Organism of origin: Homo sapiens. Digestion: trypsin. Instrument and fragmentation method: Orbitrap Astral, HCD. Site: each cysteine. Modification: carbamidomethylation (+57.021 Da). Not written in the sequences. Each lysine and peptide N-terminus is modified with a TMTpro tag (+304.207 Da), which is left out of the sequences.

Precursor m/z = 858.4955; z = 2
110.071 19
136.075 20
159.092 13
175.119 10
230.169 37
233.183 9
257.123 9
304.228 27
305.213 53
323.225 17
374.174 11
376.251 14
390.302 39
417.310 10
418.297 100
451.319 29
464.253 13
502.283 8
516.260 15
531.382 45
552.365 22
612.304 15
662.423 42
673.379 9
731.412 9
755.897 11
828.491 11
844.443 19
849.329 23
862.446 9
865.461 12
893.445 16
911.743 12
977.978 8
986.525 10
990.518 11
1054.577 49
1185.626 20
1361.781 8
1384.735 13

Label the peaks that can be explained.
451.32 is y1, 552.37 is y2, 828.49 is y4, 1054.58 is y6, 1185.63 is y7, 418.30 is b1, 531.38 is b2, 662.42 is b3, 390.30 is a1, 374.17 is internal PEF, 305.21 is cleaved tag

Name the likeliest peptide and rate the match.
IIMPEFETK
Estimated probability: 99%

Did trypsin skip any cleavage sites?
No missed sites.

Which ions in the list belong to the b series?
b1, b2 and b3.